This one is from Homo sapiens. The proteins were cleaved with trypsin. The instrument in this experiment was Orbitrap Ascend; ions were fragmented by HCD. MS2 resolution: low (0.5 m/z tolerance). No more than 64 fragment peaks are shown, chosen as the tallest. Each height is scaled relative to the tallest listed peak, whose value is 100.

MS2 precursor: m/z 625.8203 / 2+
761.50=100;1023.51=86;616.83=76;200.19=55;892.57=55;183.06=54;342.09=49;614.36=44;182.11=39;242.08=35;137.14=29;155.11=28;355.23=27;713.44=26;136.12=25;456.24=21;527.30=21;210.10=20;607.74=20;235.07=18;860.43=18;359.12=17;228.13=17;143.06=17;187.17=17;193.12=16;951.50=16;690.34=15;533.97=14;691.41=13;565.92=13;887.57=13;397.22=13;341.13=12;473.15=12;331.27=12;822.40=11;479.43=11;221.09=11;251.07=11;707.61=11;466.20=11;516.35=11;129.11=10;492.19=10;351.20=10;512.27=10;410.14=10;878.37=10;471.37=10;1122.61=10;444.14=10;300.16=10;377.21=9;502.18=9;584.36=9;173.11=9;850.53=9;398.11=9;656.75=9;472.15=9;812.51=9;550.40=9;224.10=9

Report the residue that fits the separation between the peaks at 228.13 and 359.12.
The peaks are 130.99 apart, matching methionine (M) with residue mass 131.04.

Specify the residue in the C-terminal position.
Lysine, i.e. K.

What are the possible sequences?
QVMMFSATLSK(+8.01)
Confidence: 99%
Other possibilities: nothing close

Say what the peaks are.
y1 +K(+8.01)	155.11
y2 +S	242.08
y3 +L	355.23
y4 +T	456.24
y5 +A	527.30
y6 +S	614.36
y7 +F	761.50
y8 +M	892.57
y9 +M	1023.51
y9 2+	512.27
y10 +V	1122.61
b2 +QV	228.13
b3 +M	359.12
y1-H2O	137.14
y2-H2O	224.10
b2-H2O	210.10
b3-H2O	341.13
b3-NH3	342.09
b4-NH3	473.15
b8-H2O	878.37
a2	200.19
parent-H2O 2+	616.83

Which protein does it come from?
Spliceosome RNA helicase DDX39B (DDX39B, Q13838), residues 223 to 233.